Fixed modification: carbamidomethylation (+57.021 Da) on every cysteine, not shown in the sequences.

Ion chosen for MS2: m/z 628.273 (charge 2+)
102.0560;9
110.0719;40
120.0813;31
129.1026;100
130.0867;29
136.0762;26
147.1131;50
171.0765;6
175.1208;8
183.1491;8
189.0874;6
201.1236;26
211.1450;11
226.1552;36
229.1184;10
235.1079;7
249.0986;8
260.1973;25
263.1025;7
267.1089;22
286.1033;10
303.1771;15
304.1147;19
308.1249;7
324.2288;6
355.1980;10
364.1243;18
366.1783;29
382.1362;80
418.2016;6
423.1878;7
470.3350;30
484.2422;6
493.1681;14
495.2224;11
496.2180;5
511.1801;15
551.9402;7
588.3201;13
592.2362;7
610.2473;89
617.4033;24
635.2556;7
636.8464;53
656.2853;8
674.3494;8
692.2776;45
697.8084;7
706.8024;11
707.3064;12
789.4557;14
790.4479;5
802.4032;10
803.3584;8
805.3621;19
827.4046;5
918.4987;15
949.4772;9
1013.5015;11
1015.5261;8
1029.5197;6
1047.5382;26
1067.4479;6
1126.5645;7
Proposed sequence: STDFLGGCN[+0.9840]GAR (90%)
Mods: deamidation on N9
Chemical formula: C50H78N16O20S
Calculated mass: 1254.5299 Da
Organism: Ectocarpus siliculosus
Stretches of unproven order: S1-T2, G7-C8, G10-A11
Interpreted peaks: 120.0813 = imm F, 171.0765 = b(2)-H2O, 175.1208 = y(1), 189.0874 = b(2), 286.1033 = b(3)-H2O, 303.1771 = y(3), 304.1147 = b(3), 418.2016 = y(4), 635.2556 = y(6), 692.2776 = y(7), 805.3621 = y(8), 1067.4479 = y(10)

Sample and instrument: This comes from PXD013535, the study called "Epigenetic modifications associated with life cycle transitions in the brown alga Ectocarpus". Sampled organism(s): Ectocarpus siliculosus. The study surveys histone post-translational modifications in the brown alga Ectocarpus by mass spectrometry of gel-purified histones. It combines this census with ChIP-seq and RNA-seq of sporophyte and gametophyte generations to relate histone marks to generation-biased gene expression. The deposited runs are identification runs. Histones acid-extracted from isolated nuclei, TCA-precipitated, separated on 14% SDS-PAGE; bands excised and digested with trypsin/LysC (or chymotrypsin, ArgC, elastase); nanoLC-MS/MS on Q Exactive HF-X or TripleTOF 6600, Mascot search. The protease here was trypsin. Setup: Q Exactive HF-X, HCD.